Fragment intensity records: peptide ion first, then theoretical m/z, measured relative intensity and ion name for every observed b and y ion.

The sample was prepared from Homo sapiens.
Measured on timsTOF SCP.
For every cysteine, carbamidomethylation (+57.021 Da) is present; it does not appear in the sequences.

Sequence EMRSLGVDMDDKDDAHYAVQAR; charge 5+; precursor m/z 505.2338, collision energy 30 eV
374.215 / 75 "y3"
417.191 / 36 "b3"
422.725 / 43 "y7++"
458.243 / 67 "y8++"
473.283 / 48 "y4"
504.223 / 46 "b4"
544.320 / 100 "y5"
573.270 / 65 "y10++"
637.318 / 34 "y11++"
674.329 / 20 "b6"
694.831 / 89 "y12++"
707.383 / 53 "y6"
752.345 / 8 "y13++"
773.397 / 5 "b7"
844.442 / 41 "y7"
875.378 / 41 "y15++"
888.424 / 39 "b8"
915.480 / 24 "y8"
1145.533 / 26 "y10"
1503.682 / 35 "y13"

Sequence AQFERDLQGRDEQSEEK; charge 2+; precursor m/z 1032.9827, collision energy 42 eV
492.230 / 54 "y4"
620.289 / 93 "y5"
747.342 / 72 "b6"
749.331 / 100 "y6"
1077.481 / 35 "y9"

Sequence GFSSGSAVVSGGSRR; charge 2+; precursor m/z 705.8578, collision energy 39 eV
292.129 / 77 "b3"
436.183 / 63 "b5"
532.295 / 90 "y5"
594.252 / 54 "b7"
619.327 / 58 "y6"
693.320 / 63 "b8"
718.395 / 100 "y7"
817.464 / 62 "y8"
888.501 / 67 "y9"
1032.554 / 62 "y11"
1206.619 / 94 "y13"

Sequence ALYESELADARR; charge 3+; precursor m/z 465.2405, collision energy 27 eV
294.664 / 10 "y5++"
351.206 / 32 "y6++"
402.257 / 62 "y3"
459.244 / 43 "y8++"
523.765 / 100 "y9++"
588.321 / 38 "y5"
605.297 / 85 "y10++"
661.839 / 32 "y11++"
701.405 / 17 "y6"

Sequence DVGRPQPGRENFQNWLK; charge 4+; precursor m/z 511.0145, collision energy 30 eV
404.209 / 14 "b8++"
428.225 / 64 "b4"
446.276 / 54 "y3"
546.781 / 79 "b10++"
560.319 / 88 "y4"
603.802 / 67 "b11++"
653.337 / 56 "b6"
677.337 / 42 "b12++"
688.378 / 20 "y5"
694.857 / 63 "y11++"
741.366 / 83 "b13++"
798.387 / 80 "b14++"
807.411 / 100 "b8"
807.413 / 48 "y13++"
835.446 / 73 "y6"
1353.666 / 31 "b12"

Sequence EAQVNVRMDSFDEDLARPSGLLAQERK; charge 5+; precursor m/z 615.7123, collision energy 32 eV
432.257 / 94 "y3"
560.315 / 60 "y4"
631.352 / 10 "y5"
663.386 / 90 "y12++"
719.928 / 71 "y13++"
744.436 / 75 "y6"
841.963 / 76 "y15++"
899.476 / 100 "y16++"
1074.040 / 77 "y19++"